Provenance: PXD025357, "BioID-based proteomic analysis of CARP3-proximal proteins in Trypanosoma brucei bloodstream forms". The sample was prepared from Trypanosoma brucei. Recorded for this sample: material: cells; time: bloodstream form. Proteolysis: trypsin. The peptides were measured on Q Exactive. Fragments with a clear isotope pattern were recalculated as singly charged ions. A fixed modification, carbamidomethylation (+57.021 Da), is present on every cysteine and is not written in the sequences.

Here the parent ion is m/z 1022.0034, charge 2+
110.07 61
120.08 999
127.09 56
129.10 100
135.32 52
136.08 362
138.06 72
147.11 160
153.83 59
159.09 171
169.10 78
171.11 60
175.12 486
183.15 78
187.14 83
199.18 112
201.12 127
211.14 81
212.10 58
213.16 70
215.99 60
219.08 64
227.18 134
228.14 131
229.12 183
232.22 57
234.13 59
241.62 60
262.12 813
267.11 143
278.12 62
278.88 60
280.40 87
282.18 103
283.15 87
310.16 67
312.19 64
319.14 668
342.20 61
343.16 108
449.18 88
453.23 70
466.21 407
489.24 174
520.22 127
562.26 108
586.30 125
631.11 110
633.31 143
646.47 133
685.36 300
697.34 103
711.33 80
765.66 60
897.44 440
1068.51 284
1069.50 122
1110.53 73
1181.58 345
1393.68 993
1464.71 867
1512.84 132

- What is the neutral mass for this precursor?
  It is 2041.992 Da, since (m/z − 1.00728) × 2 gives that value.

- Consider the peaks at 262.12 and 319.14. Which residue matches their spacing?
  The gap is 57.02, which matches glycine (G), residue mass 57.02.

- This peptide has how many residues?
  The peptide has 18 residues.

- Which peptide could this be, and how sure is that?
  NFGFIAPDIGNPDVYFTR (0.99)

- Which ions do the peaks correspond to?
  [(120.08, "imm F"), (136.08, "imm Y"), (169.10, "internal AP"), (171.11, "internal IG"), (175.12, "y1"), (201.12, "internal DI-CO"), (212.10, "internal NP"), (229.12, "internal DI"), (234.13, "a2"), (262.12, "b2"), (282.18, "internal IAP"), (319.14, "b3"), (449.18, "b4-NH3"), (466.21, "b4"), (562.26, "b5-NH3"), (586.30, "y4"), (633.31, "b6-NH3"), (685.36, "y5"), (697.34, "y12^2"), (897.44, "y7"), (1068.51, "y9"), (1181.58, "y10"), (1393.68, "y12"), (1464.71, "y13")]

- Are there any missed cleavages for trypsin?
  No.

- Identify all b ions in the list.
  b2, b3 and b4.

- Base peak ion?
  The peak at m/z 120.08 belongs to imm F, i.e. the immonium ion of phenylalanine.

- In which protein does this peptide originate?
  CSD domain-containing protein (TB927.1.4410, Q4GYD7), residues 245 to 262.